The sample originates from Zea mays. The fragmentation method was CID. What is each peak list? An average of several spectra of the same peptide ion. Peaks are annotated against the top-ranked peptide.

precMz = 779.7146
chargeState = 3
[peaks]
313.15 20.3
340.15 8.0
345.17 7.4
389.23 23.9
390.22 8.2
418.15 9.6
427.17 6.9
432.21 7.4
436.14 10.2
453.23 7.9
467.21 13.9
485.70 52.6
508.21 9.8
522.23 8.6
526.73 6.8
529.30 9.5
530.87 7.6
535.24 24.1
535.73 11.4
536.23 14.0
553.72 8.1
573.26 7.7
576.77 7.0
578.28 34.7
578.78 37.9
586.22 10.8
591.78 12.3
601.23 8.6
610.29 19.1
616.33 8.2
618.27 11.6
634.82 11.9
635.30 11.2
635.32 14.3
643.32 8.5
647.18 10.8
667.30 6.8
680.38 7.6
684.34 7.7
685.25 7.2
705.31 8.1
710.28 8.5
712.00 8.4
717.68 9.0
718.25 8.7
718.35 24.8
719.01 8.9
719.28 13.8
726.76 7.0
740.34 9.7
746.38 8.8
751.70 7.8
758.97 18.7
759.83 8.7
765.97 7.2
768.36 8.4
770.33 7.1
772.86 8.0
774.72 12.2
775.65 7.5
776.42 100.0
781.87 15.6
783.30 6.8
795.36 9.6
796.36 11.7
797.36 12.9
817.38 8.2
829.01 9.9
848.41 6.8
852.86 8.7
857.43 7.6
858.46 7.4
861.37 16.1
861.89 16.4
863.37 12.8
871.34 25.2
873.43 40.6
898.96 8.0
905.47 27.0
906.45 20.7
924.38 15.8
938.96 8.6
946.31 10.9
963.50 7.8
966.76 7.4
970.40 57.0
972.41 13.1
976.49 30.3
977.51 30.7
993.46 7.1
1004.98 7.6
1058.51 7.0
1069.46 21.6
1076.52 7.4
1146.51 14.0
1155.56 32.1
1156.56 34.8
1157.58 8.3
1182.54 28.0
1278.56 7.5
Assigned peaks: y(5) (529.30), y(6) (616.33), y(9) (873.43), y(11) (1058.51), y(12) (1155.56), y(12)^2+ (578.28), y(13)^2+ (634.82), y(14)^2+ (684.34), b(6) (685.25), b(7) (871.34), b(8) (970.40), b(8)^2+ (485.70), b(9) (1069.46), b(9)^2+ (535.24), b(10) (1182.54), b(10)^2+ (591.78), b(16)^2+ (861.37), b(7)-H2O^2+ (427.17), b(16)-NH3^2+ (852.86), PNAG internal (340.15), y(12)^2+ isotope (578.78), y(13)^2+ isotope (635.32), y(12) isotope (1156.56), y(12) 2nd isotope (1157.58)
Best hit: HTMEDAWVVLPNAGAESPGSLR [highly likely]
Mods: none
Bonds covered: 9 of 21
Order taken from the database: H1-A6, N12-A13, G14-E16, P18-R22